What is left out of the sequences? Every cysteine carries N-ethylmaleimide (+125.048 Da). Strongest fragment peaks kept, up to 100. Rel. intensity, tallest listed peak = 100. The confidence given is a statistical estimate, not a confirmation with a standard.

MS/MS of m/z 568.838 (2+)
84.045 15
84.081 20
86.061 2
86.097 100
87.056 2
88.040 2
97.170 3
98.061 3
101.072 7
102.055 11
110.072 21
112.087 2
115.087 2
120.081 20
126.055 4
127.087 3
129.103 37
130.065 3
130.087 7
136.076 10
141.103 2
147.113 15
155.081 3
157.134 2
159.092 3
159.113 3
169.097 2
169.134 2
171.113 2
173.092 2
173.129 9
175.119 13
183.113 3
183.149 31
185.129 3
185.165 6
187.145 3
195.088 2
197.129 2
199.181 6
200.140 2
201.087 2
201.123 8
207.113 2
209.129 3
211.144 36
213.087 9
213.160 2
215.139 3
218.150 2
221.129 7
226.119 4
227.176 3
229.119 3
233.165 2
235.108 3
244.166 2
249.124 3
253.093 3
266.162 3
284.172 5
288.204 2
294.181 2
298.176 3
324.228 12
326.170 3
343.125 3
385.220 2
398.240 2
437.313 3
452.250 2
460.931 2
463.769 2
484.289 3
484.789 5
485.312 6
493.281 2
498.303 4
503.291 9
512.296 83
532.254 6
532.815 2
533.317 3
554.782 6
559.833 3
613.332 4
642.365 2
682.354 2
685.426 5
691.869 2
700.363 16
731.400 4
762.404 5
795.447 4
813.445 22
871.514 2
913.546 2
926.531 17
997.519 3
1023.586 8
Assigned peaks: 147.113 [y1 +K] | 284.172 [y2 +H] | 385.220 [y3 +T] | 498.303 [y4 +L] | 613.332 [y5 +D] | 700.363 [y6 +S] | 813.445 [y7 +L] | 926.531 [y8 +L] | 463.769 [y8(2+)] | 1023.586 [y9 +P] | 512.296 [y9(2+)] | 211.144 [b2 +IP] | 324.228 [b3 +L] | 437.313 [b4 +L] | 129.103 [y1-H2O] | 130.087 [y1-NH3] | 266.162 [y2-H2O] | 682.354 [y6-H2O] | 503.291 [y9-H2O(2+)] | 183.149 [a2] | 559.833 [prec-H2O(2+)] | 173.129 [internal-LS-CO] | 183.113 [internal-LS-H2O] | 187.145 [internal-LT-CO] | 197.129 [internal-LT-H2O] | 199.181 [internal-LL-CO] | 201.123 [internal-LS] | 215.139 [internal-LT] | 227.176 [internal-LL] | 229.119 [internal-DL] | 84.081 [K-NH3 immonium] | 86.097 [L/I immonium] | 88.040 [D immonium] | 110.072 [H immonium]
ID: IPLLSDLTHK
Estimated confidence: confident, 99%
PTMs: none | Elemental formula: C52H89N13O15 | Theoretical neutral mass: 1135.6601 Da | Share of listed intensity explained: 66% | Bonds covered: 9 of 9 | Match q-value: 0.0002 | Species: Drosophila melanogaster | Neutral mass: 1135.661 Da | Stretches of unproven order: none

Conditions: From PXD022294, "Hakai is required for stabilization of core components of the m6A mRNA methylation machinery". The sample under study is from Drosophila melanogaster. Sample details: strain: S2R+; material: cells; genotype: control knockdown (lacZ dsRNA). Protease used: trypsin. MS2 spectra: HCD, acquired on Q Exactive Plus.